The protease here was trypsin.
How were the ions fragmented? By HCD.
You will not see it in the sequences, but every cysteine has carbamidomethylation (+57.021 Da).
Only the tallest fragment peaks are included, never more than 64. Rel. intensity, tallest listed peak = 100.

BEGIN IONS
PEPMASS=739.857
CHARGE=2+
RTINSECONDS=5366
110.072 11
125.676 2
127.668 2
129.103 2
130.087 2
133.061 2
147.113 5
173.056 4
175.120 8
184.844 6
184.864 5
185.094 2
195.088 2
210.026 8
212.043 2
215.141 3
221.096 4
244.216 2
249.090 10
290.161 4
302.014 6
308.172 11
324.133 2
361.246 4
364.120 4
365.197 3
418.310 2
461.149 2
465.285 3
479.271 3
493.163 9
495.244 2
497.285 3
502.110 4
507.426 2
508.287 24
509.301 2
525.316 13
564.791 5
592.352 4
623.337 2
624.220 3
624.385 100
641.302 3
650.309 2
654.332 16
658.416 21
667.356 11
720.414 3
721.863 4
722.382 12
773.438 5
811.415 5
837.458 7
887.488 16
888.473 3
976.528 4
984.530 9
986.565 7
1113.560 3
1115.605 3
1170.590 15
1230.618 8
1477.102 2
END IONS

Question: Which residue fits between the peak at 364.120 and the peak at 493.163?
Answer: Observed difference: 129.043. Matching residue: glutamate (E). Residue mass: 129.043.

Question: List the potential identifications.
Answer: M[Oxidation]TDEVNDPSLTIK (99%)

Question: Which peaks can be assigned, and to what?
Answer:
m/z 129.10: y1-18
m/z 130.09: y1-17
m/z 147.11: y1
m/z 185.09: b2-64
m/z 221.10: a2
m/z 249.09: b2
m/z 361.25: y3
m/z 364.12: b3
m/z 493.16: b4
m/z 658.42: y6
m/z 773.44: y7
m/z 887.49: y8
m/z 986.57: y9
m/z 1115.61: y10
m/z 1230.62: y11

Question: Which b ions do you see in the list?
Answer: b2, b3 and b4.

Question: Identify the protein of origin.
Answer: Cytochrome c oxidase subunit 2 (MT-CO2, P00403), residues 86 to 98.